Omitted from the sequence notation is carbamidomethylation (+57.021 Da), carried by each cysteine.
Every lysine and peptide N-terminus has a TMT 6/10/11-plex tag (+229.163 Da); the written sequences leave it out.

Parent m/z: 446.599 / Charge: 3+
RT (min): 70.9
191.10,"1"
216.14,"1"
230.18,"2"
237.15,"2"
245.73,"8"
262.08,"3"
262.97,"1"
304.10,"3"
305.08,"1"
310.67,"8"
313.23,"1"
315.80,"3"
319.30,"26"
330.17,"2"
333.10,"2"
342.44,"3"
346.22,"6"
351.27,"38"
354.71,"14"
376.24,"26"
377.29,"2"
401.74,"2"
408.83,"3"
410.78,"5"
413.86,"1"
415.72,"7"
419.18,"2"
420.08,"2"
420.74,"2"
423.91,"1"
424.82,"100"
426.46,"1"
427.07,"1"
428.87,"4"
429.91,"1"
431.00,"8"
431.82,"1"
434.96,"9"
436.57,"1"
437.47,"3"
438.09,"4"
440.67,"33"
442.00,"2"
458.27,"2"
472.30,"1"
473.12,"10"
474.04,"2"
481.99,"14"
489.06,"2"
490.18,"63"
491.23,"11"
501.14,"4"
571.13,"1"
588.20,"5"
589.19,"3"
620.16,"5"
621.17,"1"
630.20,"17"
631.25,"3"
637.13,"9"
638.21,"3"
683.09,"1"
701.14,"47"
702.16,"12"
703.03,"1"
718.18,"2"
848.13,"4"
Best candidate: SAIEAFNK
Assignment confidence: near certain
Modifications: only the fixed ones
Elemental formula: C55[13C]8H102N12[15N]2O17
Cleavages seen: 5 of 7
Taxon: Mus musculus
Neutral mass: 1336.775 Da
Residues the ladder does not order: S1-I3
Peak assignments: y1 = 376.24, y2 = 490.18, y3 = 637.13, y3++ = 319.30, y4++ = 354.71, b3 = 501.14, b4 = 630.20, b5 = 701.14, b5++ = 351.27, b6 = 848.13, b6++ = 424.82, b7++ = 481.99, y3-NH3 = 620.16, a3 or y2-NH3 = 473.12, prec-H2O+++ = 440.67, y1 M+1 = 377.29, y2 M+1 = 491.23, y3-NH3 M+1 = 621.17, b4 M+1 = 631.25, y3 M+1 = 638.21, b5 M+1 = 702.16

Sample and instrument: Organism of origin: Mus musculus. Proteins were digested with trypsin. Fragmentation type: CID. The fragment scans are low resolution (about ±0.5 m/z).